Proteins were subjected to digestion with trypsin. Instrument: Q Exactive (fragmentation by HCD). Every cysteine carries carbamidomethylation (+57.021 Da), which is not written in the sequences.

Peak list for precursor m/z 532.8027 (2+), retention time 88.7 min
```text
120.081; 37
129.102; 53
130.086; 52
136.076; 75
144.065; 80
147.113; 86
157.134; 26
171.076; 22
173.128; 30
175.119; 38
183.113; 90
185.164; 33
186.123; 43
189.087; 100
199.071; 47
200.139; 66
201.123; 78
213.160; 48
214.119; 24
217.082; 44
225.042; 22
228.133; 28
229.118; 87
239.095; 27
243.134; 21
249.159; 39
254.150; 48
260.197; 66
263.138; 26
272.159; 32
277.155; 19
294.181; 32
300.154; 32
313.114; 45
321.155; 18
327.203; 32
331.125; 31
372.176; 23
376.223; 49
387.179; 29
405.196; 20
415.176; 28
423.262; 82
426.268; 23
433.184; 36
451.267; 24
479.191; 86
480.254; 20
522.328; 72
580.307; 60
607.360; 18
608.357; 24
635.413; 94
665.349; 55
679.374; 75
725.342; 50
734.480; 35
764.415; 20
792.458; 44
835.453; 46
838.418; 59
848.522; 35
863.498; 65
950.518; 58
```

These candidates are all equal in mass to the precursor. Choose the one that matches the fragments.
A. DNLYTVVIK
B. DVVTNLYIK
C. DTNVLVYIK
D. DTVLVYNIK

Candidate C. Matching b and y ions: 2 for A, 4 for B, 9 for C and 4 for D.

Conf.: confident
Labelled peaks: 129.102 [y1-H2O], 130.086 [y1-NH3], 136.076 [Y immonium], 147.113 [y1], 189.087 [a2], 199.071 [b2-H2O], 217.082 [b2], 260.197 [y2], 313.114 [b3-H2O], 327.203 [int. NVL], 331.125 [b3], 376.223 [int. LVY], 423.262 [y3], 426.268 [int. NVLV], 522.328 [y4], 635.413 [y5], 734.480 [y6], 848.522 [y7]
Another precursor seems to contribute: LDAVLEEFK, charge 2, m/z 532.29; its peaks: 229.118 [b2], 294.181 [y2], 300.154 [b3], 665.349 [y5], 764.415 [y6], 835.453 [y7]